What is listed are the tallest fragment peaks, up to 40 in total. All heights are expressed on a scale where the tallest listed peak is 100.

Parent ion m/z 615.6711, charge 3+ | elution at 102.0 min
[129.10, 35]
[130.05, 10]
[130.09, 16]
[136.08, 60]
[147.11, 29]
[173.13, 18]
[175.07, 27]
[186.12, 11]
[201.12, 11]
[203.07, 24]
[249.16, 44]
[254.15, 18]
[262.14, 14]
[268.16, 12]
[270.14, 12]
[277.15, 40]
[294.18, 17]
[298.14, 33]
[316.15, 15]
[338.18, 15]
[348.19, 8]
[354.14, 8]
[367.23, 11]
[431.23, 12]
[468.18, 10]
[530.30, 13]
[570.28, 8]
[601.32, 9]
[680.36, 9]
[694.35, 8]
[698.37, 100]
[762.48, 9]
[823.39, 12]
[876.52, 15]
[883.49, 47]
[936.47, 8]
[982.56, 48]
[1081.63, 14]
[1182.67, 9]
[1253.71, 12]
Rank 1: DSIYLATVVGKPPLEDK
Reliability: near certain, 99%
PTMs: none; Formula: C84H137N19O27; Monoisotopic mass: 1843.9931 Da; Matched intensity: 76%; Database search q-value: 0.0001; From protein: Uncharacterized protein HP_0396 (HP_0396, O25157); Protein's organism: Helicobacter pylori; Observed mass: 1843.991 Da; Residues whose order the peaks leave open: D1-S2, Y4-L5, G10-K11, P13-E15
Marked peaks: {"698.37": "y6", "136.08": "Imm-Y", "982.56": "y9", "883.49": "y8", "249.16": "IY-CO internal", "277.15": "IY internal", "129.10": "y1-H2O", "298.14": "b3-H2O", "147.11": "y1", "175.07": "a2", "203.07": "b2", "173.13": "SI-CO internal", "130.09": "y1-NH3", "316.15": "b3", "262.14": "y2", "1081.63": "y10", "1253.71": "y12", "186.12": "GK internal", "201.12": "SI internal", "1182.67": "y11", "680.36": "y6-H2O", "601.32": "y5", "348.19": "YLA internal"}

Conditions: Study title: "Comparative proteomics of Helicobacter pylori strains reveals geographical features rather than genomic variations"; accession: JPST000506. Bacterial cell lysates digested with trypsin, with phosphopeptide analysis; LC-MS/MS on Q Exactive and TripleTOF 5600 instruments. The digest was prepared with trypsin.